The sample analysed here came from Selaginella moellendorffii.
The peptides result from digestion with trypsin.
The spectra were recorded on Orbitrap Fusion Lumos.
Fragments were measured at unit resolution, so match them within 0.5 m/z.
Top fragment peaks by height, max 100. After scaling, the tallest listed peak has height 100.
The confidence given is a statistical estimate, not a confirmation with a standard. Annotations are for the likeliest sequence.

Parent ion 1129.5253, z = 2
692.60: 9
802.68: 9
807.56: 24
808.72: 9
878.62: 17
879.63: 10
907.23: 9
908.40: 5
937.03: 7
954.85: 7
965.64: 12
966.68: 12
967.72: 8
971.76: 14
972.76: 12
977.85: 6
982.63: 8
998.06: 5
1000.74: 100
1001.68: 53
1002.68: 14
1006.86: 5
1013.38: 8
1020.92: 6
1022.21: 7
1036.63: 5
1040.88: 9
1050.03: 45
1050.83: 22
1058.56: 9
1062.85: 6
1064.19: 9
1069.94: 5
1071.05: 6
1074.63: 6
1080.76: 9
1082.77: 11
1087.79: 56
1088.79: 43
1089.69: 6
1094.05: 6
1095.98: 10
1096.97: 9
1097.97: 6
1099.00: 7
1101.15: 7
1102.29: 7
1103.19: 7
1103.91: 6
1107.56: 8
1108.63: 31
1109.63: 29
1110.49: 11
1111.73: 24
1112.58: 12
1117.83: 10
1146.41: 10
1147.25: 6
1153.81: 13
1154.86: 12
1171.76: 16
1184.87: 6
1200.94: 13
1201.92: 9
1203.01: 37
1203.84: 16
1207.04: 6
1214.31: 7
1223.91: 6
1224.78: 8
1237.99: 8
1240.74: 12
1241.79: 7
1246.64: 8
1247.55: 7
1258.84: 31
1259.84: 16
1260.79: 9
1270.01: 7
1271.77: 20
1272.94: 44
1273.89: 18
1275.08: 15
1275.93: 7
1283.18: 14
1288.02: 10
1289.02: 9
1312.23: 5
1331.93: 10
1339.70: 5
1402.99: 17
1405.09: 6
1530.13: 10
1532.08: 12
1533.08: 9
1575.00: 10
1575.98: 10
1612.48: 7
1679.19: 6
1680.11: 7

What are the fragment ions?
802.68,y6
1000.74,y8
1087.79,y9
1200.94,y10
1288.02,y11
1402.99,y12
1532.08,y13
1679.19,y14
1006.86,y17^2
971.76,b8
1058.56,b9
1171.76,b10
1258.84,b11
1153.81,b10-H2O
1240.74,b11-H2O
1001.68,y8 isotope
1088.79,y9 isotope
1201.92,y10 isotope
1241.79,b11-H2O isotope
1259.84,b11 isotope
1289.02,y11 isotope
1533.08,y13 isotope
1680.11,y14 isotope

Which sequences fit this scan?
* VFM(+15.99)ADFEDSLSPTWDNIVR (0.99)

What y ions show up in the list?
y6, y8, y9, y10, y11, y12, y13, y14 and y17.